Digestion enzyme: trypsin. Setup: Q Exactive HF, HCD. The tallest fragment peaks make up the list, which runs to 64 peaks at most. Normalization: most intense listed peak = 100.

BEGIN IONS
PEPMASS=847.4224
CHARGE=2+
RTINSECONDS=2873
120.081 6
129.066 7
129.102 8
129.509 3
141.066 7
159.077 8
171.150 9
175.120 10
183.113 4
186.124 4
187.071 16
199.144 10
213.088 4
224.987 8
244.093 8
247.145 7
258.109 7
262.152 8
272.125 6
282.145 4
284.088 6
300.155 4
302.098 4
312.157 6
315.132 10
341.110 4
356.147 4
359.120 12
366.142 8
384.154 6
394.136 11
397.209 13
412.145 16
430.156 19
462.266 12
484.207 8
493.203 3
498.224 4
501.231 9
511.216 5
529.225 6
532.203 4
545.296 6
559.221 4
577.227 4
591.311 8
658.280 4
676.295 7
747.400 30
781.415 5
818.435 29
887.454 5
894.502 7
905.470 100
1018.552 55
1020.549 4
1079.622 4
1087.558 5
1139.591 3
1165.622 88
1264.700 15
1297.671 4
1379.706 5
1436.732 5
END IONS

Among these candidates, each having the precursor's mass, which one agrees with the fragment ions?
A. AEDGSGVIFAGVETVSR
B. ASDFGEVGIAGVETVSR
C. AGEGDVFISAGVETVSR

Final answer: C, AGEGDVFISAGVETVSR.

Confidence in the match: 0.99
Annotation: 120.081 (Imm-F); 129.066 (b2); 141.066 (SA-H2O internal); 159.077 (SA internal); 175.120 (y1); 187.071 (GE internal); 244.093 (GEG internal); 247.145 (VF internal); 258.109 (b3); 262.152 (y2); 272.125 (GDV internal); 284.088 (EGD-H2O internal); 302.098 (EGD internal); 315.132 (b4); 359.120 (GEGD internal); 412.145 (b5-H2O); 430.156 (b5); 462.266 (y4); 501.231 (a6); 511.216 (b6-H2O); 529.225 (b6); 591.311 (y5); 658.280 (b7-H2O); 676.295 (b7); 747.400 (y7); 818.435 (y8); 887.454 (y9-H2O); 905.470 (y9); 1018.552 (y10); 1165.622 (y11); 1264.700 (y12); 1379.706 (y13); 1436.732 (y14)